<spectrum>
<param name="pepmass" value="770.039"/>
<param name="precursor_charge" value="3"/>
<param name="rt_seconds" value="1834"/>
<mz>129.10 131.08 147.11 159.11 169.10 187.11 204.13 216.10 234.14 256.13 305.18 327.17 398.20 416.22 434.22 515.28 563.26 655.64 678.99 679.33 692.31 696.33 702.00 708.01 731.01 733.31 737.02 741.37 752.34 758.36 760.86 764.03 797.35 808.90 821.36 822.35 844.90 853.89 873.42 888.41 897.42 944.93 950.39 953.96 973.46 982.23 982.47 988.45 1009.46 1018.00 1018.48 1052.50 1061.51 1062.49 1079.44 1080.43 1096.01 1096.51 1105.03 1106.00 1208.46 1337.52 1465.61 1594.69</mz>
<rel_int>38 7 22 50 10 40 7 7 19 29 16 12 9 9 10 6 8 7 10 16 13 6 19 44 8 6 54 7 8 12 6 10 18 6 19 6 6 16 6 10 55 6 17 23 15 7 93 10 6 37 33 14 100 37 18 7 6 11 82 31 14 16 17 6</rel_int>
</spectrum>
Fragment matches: {"y1 +K": 147.11, "y2 +S": 234.14, "y3 +A": 305.18, "y4 +E": 434.22, "y5 +E": 563.26, "y6 +E": 692.31, "y7 +E": 821.36, "y8 +E": 950.39, "y9 +E": 1079.44, "y10 +E": 1208.46, "y11 +E": 1337.52, "y12 +K": 1465.61, "y12 2+": 733.31, "y13 2+ +K": 797.35, "y14 2+ +L": 853.89, "y15 2+ +S": 897.42, "y16 2+ +L": 953.96, "y17 2+ +G": 982.47, "y18 2+ +A": 1018.00, "y18 3+": 678.99, "y19 2+ +S": 1061.51, "y19 3+": 708.01, "y20 2+ +S": 1105.03, "y20 3+": 737.02, "b2 +VS": 187.11, "b6": 515.28, "b15 2+": 808.90, "b16 2+ +E": 873.42, "y1-H2O": 129.10, "y4-H2O": 416.22, "y14-H2O 2+": 844.90, "y15-H2O 2+": 888.41, "y17-H2O 2+": 973.46, "y18-NH3 2+": 1009.46, "y19-H2O 2+": 1052.50, "y20-H2O 2+": 1096.01, "y20-NH3 2+": 1096.51, "b2-H2O": 169.10, "b3-H2O": 256.13, "b4-H2O": 327.17, "a2": 159.11, "prec-H2O 3+": 764.03, "internal SAG": 216.10, "y18 3+ iso1": 679.33}
Shortlist:
1) VSSAGLSLKKEEEEEEEEASK (confidence 99%)
Mods: none
Matched intensity: 82%
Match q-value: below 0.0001
Protein: Alpha-internexin (Ina, P46660)
Residues: 439-459
Measured neutral mass: 2307.095 Da

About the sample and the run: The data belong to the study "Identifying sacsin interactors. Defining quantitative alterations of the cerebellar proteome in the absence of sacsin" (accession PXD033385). Species in the dataset: Homo sapiens and Mus musculus. Sample conditions: strain: C57BL/6; material: cerebellum; genotype: wild type; extract: whole tissue lysate (8 M urea); method: Orbitrap Exploris 480. Digestion: trypsin. Fragmentation used: HCD.